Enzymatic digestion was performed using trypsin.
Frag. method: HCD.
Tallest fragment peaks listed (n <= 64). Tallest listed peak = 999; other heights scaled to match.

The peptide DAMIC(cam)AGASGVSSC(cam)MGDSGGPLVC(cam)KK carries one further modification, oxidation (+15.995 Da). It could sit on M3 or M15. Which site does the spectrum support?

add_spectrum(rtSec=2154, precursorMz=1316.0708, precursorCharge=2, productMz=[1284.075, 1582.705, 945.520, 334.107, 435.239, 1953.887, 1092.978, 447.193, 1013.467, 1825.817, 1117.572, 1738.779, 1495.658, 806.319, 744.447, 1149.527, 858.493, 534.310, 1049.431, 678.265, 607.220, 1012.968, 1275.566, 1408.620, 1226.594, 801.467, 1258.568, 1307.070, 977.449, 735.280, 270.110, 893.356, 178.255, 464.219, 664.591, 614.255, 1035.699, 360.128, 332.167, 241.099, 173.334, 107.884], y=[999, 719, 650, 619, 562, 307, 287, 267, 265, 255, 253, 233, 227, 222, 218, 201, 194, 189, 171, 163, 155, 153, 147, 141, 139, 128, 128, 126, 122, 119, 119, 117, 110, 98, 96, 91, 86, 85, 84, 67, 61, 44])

The modification must be on M3, not on M15, to fit b(3) at 334.107, y(15) at 1582.705 and y(20) at 1953.887. Assigned site M3: DAM(ox)IC(cam)AGASGVSSC(cam)MGDSGGPLVC(cam)KK.

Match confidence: very strong
Matched peaks: y(3) 435.239, y(4) 534.310, y(6) 744.447, y(7) 801.467, y(8) 858.493, y(9) 945.520, y(11) 1117.572, y(13) 1408.620, y(14) 1495.658, y(15) 1582.705, y(17) 1738.779, y(18) 1825.817, y(20) 1953.887, y(20)^2 977.449, y(21)^2 1012.968, y(22)^2 1092.978, y(23)^2 1149.527, y(25)^2 1258.568, b(3) 334.107, b(4) 447.193, b(5) 607.220, b(6) 678.265, b(7) 735.280, b(8) 806.319, b(9) 893.356, b(11) 1049.431, b(3)-CH4SO 270.110, precursor-CH4SO^2 1284.075, precursor-H2O^2 1307.070, int(AM(ox)I) 332.167, y(21)^2+i 1013.467